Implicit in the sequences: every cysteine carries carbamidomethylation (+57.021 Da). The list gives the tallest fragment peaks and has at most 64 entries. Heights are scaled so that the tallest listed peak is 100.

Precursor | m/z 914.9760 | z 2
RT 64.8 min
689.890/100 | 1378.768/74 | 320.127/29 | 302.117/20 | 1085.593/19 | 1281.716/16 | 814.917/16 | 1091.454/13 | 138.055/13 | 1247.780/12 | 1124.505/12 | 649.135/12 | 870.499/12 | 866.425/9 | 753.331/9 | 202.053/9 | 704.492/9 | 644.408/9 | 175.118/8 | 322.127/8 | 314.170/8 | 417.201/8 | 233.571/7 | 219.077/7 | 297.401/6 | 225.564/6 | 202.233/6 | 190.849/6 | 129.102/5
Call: AM(ox)TMPPVSQPEGSIVLR
Est. probability: 99%
Alternatives: none
Mods: oxidation on M2
Cleavages seen: 8 of 16
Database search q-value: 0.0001
Protein match: Spectrin beta chain (Sptbn2, Q68FG2)
Organism: Mus musculus
Measured neutral mass: 1827.937 Da
Assigned peaks: 175.118 y1 | 219.077 b2 | 302.117 b3-H2O | 320.127 b3 | 644.408 y6 | 689.890 y13++ | 870.499 y8 | 1085.593 y10 | 1281.716 y12 | 1378.768 y13

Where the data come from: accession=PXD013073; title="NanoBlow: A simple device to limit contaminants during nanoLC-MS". The sample was prepared from Mus musculus. The sample: material: brain tryptic digest; dose: 100 ng peptide injected. Proteins were proteolysed with trypsin. Fragmentation by HCD; spectra measured on Q Exactive.